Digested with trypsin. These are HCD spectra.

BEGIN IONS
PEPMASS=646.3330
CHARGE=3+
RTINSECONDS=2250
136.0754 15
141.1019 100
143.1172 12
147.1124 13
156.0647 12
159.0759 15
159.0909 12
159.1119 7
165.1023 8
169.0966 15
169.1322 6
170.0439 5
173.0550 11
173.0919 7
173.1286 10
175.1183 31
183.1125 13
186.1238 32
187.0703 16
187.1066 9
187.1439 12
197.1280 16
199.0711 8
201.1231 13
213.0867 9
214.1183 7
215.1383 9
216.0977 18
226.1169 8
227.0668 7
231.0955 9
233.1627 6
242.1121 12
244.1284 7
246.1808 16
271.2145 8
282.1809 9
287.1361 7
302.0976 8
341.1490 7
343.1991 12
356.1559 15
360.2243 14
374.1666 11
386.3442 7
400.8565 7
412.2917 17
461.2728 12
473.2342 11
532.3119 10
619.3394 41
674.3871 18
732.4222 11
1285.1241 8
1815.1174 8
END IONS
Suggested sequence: [Carbamidomethyl]-KILFDTEDGEISATNVK
Chance of being right: 0.70
Alternatives: K[Carbamidomethyl]ILFDTEDGEISATNVK (confidence 0.20)
These differ only in where the modification sits.
Interpreted peaks (first sequence):
  141.1019 b(2)-H2O^2
  619.3394 y(6)
  186.1238 b(1)
  674.3871 b(5)
  216.0977 internal TN
  412.2917 b(3)
  187.0703 internal GE
  246.1808 y(2)
  159.0759 internal SA
  360.2243 y(3)
  183.1125 internal IS-H2O
  201.1231 internal IS
  147.1124 y(1)
  461.2728 y(4)
  343.1991 y(3)-NH3
  374.1666 internal SATN
  732.4222 y(7)
  173.0550 internal DG
  532.3119 y(5)
  173.1286 internal IS-CO
  231.0955 internal TE
  282.1809 b(2)-NH3
  213.0867 internal TE-H2O
  302.0976 internal EDG
  271.2145 a(2)
  173.0919 internal AT
  287.1361 internal ATN
  214.1183 internal NV